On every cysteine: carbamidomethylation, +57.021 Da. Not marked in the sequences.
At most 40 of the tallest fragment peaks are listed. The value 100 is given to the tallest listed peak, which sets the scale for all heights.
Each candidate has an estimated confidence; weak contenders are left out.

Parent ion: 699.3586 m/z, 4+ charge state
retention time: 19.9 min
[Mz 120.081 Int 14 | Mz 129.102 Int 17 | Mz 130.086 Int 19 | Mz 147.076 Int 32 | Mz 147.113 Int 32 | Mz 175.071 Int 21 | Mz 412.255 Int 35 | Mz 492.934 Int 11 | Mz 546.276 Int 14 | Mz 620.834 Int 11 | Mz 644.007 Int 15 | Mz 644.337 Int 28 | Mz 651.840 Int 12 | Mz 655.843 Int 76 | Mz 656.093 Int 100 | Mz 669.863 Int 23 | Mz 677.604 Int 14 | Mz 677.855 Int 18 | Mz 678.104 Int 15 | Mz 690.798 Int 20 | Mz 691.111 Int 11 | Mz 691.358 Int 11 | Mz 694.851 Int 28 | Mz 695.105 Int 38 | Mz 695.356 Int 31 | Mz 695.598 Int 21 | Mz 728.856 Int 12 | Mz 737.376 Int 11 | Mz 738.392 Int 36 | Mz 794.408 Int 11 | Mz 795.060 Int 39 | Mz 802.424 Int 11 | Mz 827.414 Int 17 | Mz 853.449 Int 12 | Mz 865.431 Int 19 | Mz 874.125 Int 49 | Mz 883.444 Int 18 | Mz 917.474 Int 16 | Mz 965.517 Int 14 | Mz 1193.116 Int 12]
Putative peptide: SSPGHRATAPQTQHVSPMRQVEPPAK
Est. probability: 90%
Alternative assignments: nothing close
Bonds covered: 9 of 25; Taxon: Homo sapiens; Order not fixed by the main ion series: P3-A9, P10-T12, V15-E22, P24-A25
Assignments:
y(1)-H2O: 129.102
y(1)-NH3: 130.086
a(2): 147.076
y(1): 147.113
b(2): 175.071
y(4): 412.255
y(17)^3: 644.007
y(17)^3 iso1: 644.337
y(24)^4: 655.843
y(24)^4 iso1: 656.093
y(12)^2: 669.863
y(25)^4: 677.604
y(25)^4 iso1: 677.855
y(25)^4 iso2: 678.104
internal-PQTQHV: 691.358
prec-H2O^4: 694.851
prec-NH3^4: 695.105
prec-NH3^4 iso1: 695.356
b(14)^2: 728.856
y(13)^2: 738.392
b(22)^3: 795.060
y(14)^2: 802.424
b(23)^3: 827.414
b(9): 865.431
y(24)^3: 874.125
b(25)^3: 883.444
y(17)^2: 965.517

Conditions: The sample was prepared from Homo sapiens. Proteolysis was carried out with trypsin. Tandem mass spectra were obtained by HCD.